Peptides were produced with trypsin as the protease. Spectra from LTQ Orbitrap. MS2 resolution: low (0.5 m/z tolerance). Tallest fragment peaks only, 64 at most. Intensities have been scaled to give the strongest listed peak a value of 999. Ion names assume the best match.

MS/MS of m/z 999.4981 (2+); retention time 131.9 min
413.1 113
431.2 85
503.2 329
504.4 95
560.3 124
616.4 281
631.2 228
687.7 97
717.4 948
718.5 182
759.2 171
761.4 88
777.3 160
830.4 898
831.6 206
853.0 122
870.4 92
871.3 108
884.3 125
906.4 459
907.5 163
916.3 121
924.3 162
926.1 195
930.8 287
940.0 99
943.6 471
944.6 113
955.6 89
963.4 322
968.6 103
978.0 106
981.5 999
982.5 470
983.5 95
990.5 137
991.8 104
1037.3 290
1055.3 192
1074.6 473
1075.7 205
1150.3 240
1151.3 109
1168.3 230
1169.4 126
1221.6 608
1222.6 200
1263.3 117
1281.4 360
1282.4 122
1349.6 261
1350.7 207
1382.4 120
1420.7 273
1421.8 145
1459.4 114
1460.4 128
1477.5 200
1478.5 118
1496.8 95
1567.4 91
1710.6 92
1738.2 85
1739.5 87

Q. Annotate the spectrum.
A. y6 = 717.4, y7 = 830.4, y10 = 1221.6, y9 = 1074.6, y8 = 943.6, b8-H2O = 906.4, b11 = 1281.4, y4 = 503.2, b9-H2O = 1037.3, y5 = 616.4, y12 = 1420.7, y11 = 1349.6, b10-H2O = 1150.3, b10 = 1168.3, b6-H2O = 631.2, y11 13C = 1350.7, y9 13C = 1075.7, y10 13C = 1222.6, b9 = 1055.3, y6 13C = 718.5, b7-H2O = 759.2, b8-H2O 13C = 907.5, b8 = 924.3, b7 = 777.3, y12 13C = 1421.8, precursor-H2O²⁺ = 990.5, b10 13C = 1169.4, b5-H2O = 560.3, b11 13C = 1282.4, b12 = 1382.4, b4-H2O = 413.1, y8 13C = 944.6, b10-H2O 13C = 1151.3, y4 13C = 504.4, y15²⁺ = 870.4, b4 = 431.2

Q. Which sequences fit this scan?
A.
1) EEGDFAQFMILTINELK - 99%

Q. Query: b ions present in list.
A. b4, b7, b8, b9, b10, b11 and b12.

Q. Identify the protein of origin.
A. Sphingosine-1-phosphate lyase (DPL1, Q05567), residues 24 to 40.

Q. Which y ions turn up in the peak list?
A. y4, y5, y6, y7, y8, y9, y10, y11, y12 and y15.